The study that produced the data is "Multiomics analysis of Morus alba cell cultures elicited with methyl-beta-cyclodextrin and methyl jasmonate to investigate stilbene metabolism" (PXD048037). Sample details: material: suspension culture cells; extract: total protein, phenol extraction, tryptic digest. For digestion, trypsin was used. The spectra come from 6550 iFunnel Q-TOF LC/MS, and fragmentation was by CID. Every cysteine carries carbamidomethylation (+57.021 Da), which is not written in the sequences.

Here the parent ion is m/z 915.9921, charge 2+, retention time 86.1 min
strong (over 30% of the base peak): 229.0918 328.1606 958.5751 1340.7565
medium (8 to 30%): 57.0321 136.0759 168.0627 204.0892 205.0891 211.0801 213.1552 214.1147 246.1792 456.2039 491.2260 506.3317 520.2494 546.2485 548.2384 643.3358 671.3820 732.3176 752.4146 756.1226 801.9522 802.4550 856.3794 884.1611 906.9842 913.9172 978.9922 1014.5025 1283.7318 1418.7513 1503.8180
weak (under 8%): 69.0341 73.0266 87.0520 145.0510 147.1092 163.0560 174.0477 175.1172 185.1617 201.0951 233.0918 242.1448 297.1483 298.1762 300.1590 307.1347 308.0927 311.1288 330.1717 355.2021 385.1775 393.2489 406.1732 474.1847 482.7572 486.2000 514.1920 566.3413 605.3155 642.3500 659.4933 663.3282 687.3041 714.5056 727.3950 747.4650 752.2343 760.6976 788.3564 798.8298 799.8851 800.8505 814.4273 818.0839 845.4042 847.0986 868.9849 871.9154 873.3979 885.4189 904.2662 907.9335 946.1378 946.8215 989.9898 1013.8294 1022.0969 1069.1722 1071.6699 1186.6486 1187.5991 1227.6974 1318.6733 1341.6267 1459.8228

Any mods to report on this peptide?
No modification to report.

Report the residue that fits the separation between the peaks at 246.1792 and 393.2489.
The match is phenylalanine (F): gap 147.0697, residue mass 147.0684.

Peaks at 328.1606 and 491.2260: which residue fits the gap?
The step is 163.0654; tyrosine (Y) has residue mass 163.0633 and matches it.

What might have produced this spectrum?
  NNVYGPDIPNLQLFVK, 99%

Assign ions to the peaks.
328.1606 = b3+ | 229.0918 = b2+ | 958.5751 = y8+ | 1340.7565 = y12+ | 491.2260 = b4+ | 1503.8180 = y13+ | 802.4550 = y14++ iso1 | 548.2384 = b5+ | 1283.7318 = y11+ | 136.0759 = immonium Y | 801.9522 = y14++ | 211.0801 = b2-H2O+ | 246.1792 = y2+ | 856.3794 = b8-NH3+ | 520.2494 = a5+ | 906.9842 = p-H2O++ | 752.4146 = y13++ | 506.3317 = y4+ | 393.2489 = y3+ | 1071.6699 = y9+ | 201.0951 = a2+ | 747.4650 = y6+ | 873.3979 = b8+ | 311.1288 = b3-NH3+

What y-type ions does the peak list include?
y2, y3, y4, y6, y8, y9, y11, y12, y13 and y14.

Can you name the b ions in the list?
b2, b3, b4, b5 and b8.